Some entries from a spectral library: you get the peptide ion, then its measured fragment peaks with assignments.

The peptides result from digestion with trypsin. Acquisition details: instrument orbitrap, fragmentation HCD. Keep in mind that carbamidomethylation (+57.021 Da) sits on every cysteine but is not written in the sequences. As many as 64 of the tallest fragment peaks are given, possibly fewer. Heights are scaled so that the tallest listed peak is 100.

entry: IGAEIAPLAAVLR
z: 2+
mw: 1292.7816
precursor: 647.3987
masses: [739.483,810.519,371.193,258.107,171.112,242.149,923.592,175.119,442.229,120.081,201.087,417.160,370.243,129.066,314.171,343.197,1180.679,203.101,113.060]
heights: [100,73,44,36,30,27,26,11,10,10,10,9,9,9,9,9,8,7,6]
annotation: ["y(7)","y(8)","b(4)","int(GAE)","b(2)","b(3)","y(9)","y(1)",null,null,"int(AE)",null,"y(7)^2","int(GA)","int(AEI)","a(4)",null,null,null]
Estimated probability: 99%

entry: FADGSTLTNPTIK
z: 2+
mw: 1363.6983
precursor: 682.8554
masses: [120.081,191.118,1146.602,129.102,765.393,147.113,404.125,662.336,219.113,887.526,660.258,673.386,136.076,946.488,133.043,786.473,130.086,1147.584,1093.535,251.103,226.451,458.299,549.252,244.093,185.165,799.431,832.443,169.134,686.348,761.400,1031.568,308.107,169.098,216.098,273.121,141.102,350.172,439.203,223.108,572.333,334.140,131.082,159.077,227.176,313.115,949.471,280.112,1326.599,787.458,674.334,645.253,199.072,251.152,974.550,651.765,209.094,800.416,999.381,235.109,268.167,175.119,1217.652,207.112,512.273]
heights: [100,42,41,38,34,32,30,27,22,22,22,22,22,20,20,20,20,19,19,18,18,18,17,16,16,15,15,15,15,14,14,14,14,14,13,13,12,12,12,11,11,11,11,10,10,9,9,9,9,9,9,9,8,8,8,8,8,8,8,8,8,8,8,7]
annotation: ["imm. F","a(2)","y(11)","y(1)-H2O",null,"y(1)",null,null,"b(2)","y(8)",null,"y(6)",null,null,null,"y(7)","y(1)-NH3",null,null,null,null,"y(4)",null,"int(ADG)",null,null,null,null,null,null,"y(10)",null,null,null,null,null,null,null,null,"y(5)","b(3)",null,null,null,null,null,null,null,null,"precursor-NH3^2",null,null,null,"y(9)",null,null,null,null,null,null,null,"y(12)",null,null]
Estimated probability: 99%

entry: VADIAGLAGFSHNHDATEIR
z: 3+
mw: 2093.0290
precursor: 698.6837
masses: [848.414,631.815,988.468,812.891,286.140,631.313,974.457,568.270,141.102,727.841,129.102,263.140,143.118,120.081,494.741,171.113,962.474,235.145,692.327,1135.531,201.124,746.345,136.076,776.384,288.204,589.332,784.889,905.451,371.229,175.119,859.434,357.177,841.416,294.181,891.419,955.447,784.387,403.199,226.467,689.819,185.165,147.114,997.980,719.334,290.147,921.435,672.809,169.134,1179.550,956.462,904.953,276.169,173.130,159.112,898.821,999.429,242.150,986.448,159.092,557.784,169.097,399.226,840.401,288.172]
heights: [100,80,78,67,66,64,49,46,40,39,33,33,32,31,31,30,28,28,26,26,25,21,20,17,17,16,16,16,15,15,15,14,13,12,12,12,12,12,12,12,11,11,11,11,10,10,10,10,10,10,9,9,9,9,9,9,9,9,9,9,8,8,8,8]
annotation: ["y(16)^2",null,null,"y(15)^2","b(3)",null,null,null,null,"y(13)^2",null,null,"a(2)","imm. F",null,"b(2)","y(18)^2",null,"y(12)^2",null,null,null,null,null,"y(2)","y(5)","y(14)^2 M+1","y(17)^2 M+1","a(4)","y(1)",null,"int(DIAG)","y(7)",null,null,"y(8)","y(14)^2",null,null,null,null,null,"y(19)^2","y(13)-NH3^2",null,null,null,null,"y(10)",null,"y(17)^2",null,null,null,null,null,"int(IAG)",null,null,null,null,"b(4)",null,null]
Estimated probability: 99%

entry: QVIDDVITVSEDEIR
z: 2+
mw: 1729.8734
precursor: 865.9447
masses: [1061.547,948.464,200.139,748.345,1503.754,1390.670,228.134,857.438,856.941,847.413,554.246,1160.614,183.113,1275.647,344.146,1185.639,324.192,210.124,553.262,1276.631,653.320,1057.556,136.075,571.271,670.342,323.208,443.214,226.465,417.246,182.129,986.524,652.336,175.120,341.219,532.271,288.204,915.492,628.234,147.113,625.317,661.307,654.314,211.108,935.438,296.195,197.128,438.237,830.356,581.274,246.090,268.167,430.173,1168.604,1385.733,229.116,169.097,557.258,838.417,930.462,147.076,458.187,685.308,173.129,748.506]
heights: [100,98,74,62,57,55,54,51,39,37,34,29,27,25,25,21,20,20,20,19,17,17,17,16,15,15,14,14,14,14,13,12,11,10,10,9,9,9,9,9,8,8,8,8,8,8,7,7,7,7,7,7,7,6,6,6,6,6,6,6,6,6,6,6]
annotation: ["y(9)","y(8)","a(2)","y(6)","y(13)","y(12)","b(2)","precursor-NH3^2","precursor-H2O^2","y(7)","b(5)-NH3","y(10)",null,"y(11)","int(IDD)",null,"b(3)-NH3","b(2)-H2O","b(5)-H2O",null,"b(6)-NH3",null,null,"b(5)","b(6)","b(3)-H2O","int(VIDD)",null,"y(3)",null,null,"b(6)-H2O","y(1)","b(3)","y(4)","y(2)",null,null,null,null,"y(5)",null,"b(2)-NH3",null,null,null,"b(4)-H2O",null,null,null,null,null,null,null,null,null,null,null,"y(8)-H2O",null,null,null,null,null]
Estimated probability: 99%

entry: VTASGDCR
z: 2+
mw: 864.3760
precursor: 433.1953
masses: [246.132,665.266,335.149,175.119,173.128,183.112,594.231,766.308,369.219,128.107,210.950,201.123,145.097,164.082,165.102,149.023,208.953,507.195,140.010,112.087,173.092,115.087,129.102,116.071,110.072,288.201,102.092,414.712,130.087,318.123,237.123,346.974,424.755,158.092,534.229,157.108,282.223,146.117,369.712,298.181]
heights: [100,81,74,63,58,49,40,37,32,27,24,24,22,20,19,19,11,11,10,10,9,9,9,9,9,9,9,9,8,8,8,8,7,7,7,7,6,6,6,6]
annotation: [null,"y(6)","y(2)","y(1)","a(2)","b(2)-H2O","y(5)","y(7)",null,null,null,"b(2)","int(TA-CO)",null,null,null,null,"y(4)",null,"imm. R-NH3","int(TA)",null,null,null,null,null,null,null,null,"y(2)-NH3",null,null,null,"y(1)-NH3",null,"y(1)-H2O",null,null,null,null]
Estimated probability: 99%